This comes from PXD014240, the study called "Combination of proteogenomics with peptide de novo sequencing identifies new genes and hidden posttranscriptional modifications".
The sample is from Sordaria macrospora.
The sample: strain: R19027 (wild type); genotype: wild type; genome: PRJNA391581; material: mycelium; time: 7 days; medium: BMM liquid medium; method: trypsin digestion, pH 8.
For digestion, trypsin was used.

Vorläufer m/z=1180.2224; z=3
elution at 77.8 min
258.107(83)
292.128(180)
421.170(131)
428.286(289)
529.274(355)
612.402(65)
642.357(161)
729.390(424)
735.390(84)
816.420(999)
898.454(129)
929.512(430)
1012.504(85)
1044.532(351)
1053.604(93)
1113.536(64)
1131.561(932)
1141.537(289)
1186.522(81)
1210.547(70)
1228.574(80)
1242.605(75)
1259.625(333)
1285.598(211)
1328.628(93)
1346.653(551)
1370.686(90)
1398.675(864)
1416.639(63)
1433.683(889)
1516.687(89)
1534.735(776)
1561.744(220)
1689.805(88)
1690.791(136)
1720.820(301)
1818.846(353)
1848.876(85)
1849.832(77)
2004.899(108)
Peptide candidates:
* VIAWQHYNESGIYQEWTSSQSDISSID(-18.01)GLSR	70%
* VIAWQHYNESGIYQEWTSSQSDISSIDGLS(-18.01)R	15%
* something else	15%
Same sequence; the site is what is uncertain.
Taxon: Sordaria macrospora; Measured neutral mass: 3537.645 Da
What each peak is for the first candidate: 258.107 -> internal QE, 292.128 -> internal YQ, 421.170 -> internal YQE, 529.274 -> y5, 642.357 -> y6, 729.390 -> y7, 735.390 -> b6, 816.420 -> y8, 898.454 -> b7, 929.512 -> y9, 1012.504 -> b8, 1044.532 -> y10, 1131.561 -> y11, 1141.537 -> b9, 1228.574 -> b10, 1242.605 -> y12-NH3, 1259.625 -> y12, 1285.598 -> b11, 1328.628 -> y13-H2O, 1346.653 -> y13, 1370.686 -> a12, 1398.675 -> b12, 1433.683 -> y14, 1534.735 -> y15, 1561.744 -> b13, 1689.805 -> b14, 1720.820 -> y16, 1818.846 -> b15, 2004.899 -> b16